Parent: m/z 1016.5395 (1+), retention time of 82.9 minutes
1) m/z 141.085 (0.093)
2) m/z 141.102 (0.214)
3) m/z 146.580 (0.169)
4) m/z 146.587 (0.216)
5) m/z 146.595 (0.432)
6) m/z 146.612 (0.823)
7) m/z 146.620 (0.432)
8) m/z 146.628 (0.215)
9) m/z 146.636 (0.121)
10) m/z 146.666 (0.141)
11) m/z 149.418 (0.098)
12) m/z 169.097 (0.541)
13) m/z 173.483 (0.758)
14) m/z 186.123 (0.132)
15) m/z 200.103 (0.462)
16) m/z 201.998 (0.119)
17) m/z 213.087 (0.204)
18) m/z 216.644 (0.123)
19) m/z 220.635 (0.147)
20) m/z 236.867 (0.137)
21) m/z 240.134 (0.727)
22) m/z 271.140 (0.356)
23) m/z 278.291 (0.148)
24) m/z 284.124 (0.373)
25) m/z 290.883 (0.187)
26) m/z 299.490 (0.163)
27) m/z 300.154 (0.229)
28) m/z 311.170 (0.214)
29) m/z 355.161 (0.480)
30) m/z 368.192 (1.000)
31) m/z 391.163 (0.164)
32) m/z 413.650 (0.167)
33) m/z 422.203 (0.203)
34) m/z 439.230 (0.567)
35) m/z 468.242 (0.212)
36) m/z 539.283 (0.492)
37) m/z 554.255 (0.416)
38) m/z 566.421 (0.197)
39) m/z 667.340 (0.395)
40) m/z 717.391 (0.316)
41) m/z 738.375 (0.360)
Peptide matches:
- ALDPAAQAFL [99%]
Molecular formula: C47H73N11O14; Monoisotopic mass: 1015.5338 Da; Precursor error: -1.6 ppm; Backbone bonds with an ion: 5 of 9; Measured neutral mass: 1015.532 Da
Peak labels: {"b6": 539.283, "b7": 667.340, "b8": 738.375, "y7": 717.391, "b3": 300.154, "b5": 468.242}

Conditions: Taxonomy: Homo sapiens. Conditions of this sample: run type: fraction series; strain: SK-N-MC expressing HLA-A*02:01; material: cells; health: Ewing sarcoma; treatment: untreated; extract: HLA class I peptides (bb7.2 immunoprecipitation); fraction: 4. The peptides under study were measured in the absence of a protease digestion step. Acquisition instrument: Orbitrap Fusion.